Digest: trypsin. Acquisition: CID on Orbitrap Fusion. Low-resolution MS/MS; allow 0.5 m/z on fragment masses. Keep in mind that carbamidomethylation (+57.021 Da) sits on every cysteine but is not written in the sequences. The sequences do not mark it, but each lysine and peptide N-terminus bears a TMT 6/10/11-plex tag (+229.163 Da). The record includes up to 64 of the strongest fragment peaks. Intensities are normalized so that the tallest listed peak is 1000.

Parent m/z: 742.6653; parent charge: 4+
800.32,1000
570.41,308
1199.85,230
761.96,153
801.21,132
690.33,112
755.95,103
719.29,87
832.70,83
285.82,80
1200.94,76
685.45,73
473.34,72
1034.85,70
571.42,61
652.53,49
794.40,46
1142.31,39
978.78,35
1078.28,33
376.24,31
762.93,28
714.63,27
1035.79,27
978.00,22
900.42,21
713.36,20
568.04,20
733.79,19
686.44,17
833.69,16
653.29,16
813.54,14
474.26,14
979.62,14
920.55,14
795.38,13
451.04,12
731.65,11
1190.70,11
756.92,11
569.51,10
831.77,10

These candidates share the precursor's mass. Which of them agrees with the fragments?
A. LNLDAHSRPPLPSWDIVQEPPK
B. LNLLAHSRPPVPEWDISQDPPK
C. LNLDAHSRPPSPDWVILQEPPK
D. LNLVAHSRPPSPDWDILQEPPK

B, LNLLAHSRPPVPEWDISQDPPK.

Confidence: very high, 99%
Peak annotations:
y1 376.24
y2 473.34
y2+i 474.26
b8^2 568.04
y3 or b3 570.41
y4 685.45
y4+i 686.44
b16^3 690.33
b11^2 714.63
b17^3 719.29
b18-H2O^3 755.95
y11-H2O^2 or b18^3 761.96
y19^3 or b19^3 800.32
b20^3 832.70
y6 900.42
b15^2 978.00
b16^2 1034.85
b17^2 1078.28
b18^2 1142.31
y19^2 or b19^2 1199.85